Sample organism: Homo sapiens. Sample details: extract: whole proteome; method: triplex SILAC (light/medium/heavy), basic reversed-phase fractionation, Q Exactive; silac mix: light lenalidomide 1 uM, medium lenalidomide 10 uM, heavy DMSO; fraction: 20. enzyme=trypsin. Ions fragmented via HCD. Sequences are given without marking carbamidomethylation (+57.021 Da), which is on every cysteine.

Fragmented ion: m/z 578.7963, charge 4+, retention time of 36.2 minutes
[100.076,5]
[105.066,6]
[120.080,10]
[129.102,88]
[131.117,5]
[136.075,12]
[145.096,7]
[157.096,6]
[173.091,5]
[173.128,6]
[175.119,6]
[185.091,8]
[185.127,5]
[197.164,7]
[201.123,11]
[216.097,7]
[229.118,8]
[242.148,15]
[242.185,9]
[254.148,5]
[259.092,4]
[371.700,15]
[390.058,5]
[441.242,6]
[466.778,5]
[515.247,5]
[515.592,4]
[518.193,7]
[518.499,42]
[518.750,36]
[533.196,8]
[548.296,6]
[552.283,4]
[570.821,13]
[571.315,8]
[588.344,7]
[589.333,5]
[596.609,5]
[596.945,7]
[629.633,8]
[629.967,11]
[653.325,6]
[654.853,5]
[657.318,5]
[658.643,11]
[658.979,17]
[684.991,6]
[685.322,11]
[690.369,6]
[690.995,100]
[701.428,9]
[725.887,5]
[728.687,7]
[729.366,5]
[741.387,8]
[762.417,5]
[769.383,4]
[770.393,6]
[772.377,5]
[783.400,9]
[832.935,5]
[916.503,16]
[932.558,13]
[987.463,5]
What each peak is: 690.995 = y20+++, 518.499 = y20++++, 518.750 = y20++++ isotope, 658.979 = y19+++ isotope, 371.700 = y7++, 658.643 = y19+++, 629.967 = y18+++ isotope, 242.185 = b2, 629.633 = y18+++, 596.945 = y17+++ isotope, 728.687 = y21+++, 175.119 = y1, 596.609 = y17+++, 772.377 = y15++, 987.463 = y19++
Peptide call: KIPSVEDSLGEGSRDAGRPGER, very likely
Formula: C94H158N32O36
Share of listed intensity explained: 40%
Bond coverage: 8 of 21
Taxon: Homo sapiens
Precursor neutral mass: 2311.156 Da